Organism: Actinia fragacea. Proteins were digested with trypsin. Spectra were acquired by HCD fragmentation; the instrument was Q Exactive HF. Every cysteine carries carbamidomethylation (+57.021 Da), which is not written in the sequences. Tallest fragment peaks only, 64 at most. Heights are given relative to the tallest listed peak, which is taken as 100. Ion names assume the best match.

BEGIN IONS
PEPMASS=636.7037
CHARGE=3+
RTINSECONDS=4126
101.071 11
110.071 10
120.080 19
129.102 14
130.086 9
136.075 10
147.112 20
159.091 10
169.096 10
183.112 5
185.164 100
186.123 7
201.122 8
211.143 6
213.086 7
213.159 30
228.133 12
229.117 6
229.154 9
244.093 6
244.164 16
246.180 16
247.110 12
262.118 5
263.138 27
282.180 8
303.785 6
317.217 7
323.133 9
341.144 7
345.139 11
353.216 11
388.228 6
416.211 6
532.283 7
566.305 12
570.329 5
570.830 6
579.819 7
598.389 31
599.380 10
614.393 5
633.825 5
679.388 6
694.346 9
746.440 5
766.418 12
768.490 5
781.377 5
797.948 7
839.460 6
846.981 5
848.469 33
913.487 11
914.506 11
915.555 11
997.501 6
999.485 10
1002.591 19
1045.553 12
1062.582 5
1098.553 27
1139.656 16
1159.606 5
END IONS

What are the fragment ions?
147.112 -> y1 +K | 246.180 -> y2 +V | 317.217 -> y3 +A | 598.389 -> y6 +PAL | 768.490 -> y8 +AV | 915.555 -> y9 +F | 1002.591 -> y10 +S | 1139.656 -> y11 +H | 570.329 -> y11²⁺ | 797.948 -> y16²⁺ | 848.469 -> y17²⁺ +T | 213.159 -> b2 +LV | 129.102 -> y1-H2O | 130.086 -> y1-NH3 | 229.154 -> y2-NH3 | 839.460 -> y17-H2O²⁺ | 353.216 -> b4-H2O | 185.164 -> a2 | 169.096 -> PA internal | 183.112 -> VT-H2O internal | 201.122 -> VT internal | 244.093 -> GAD internal | 282.180 -> PAL internal | 345.139 -> TGAD internal | 110.071 -> immonium H | 120.080 -> immonium F | 570.830 -> y11²⁺ iso1

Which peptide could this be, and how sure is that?
LVTGADVLHSFAVPALAVK
Certainty: confident

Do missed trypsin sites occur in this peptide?
No missed sites.

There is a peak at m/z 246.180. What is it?
m/z 246.180 is y2: the last 2 residues (VK), charge 1+.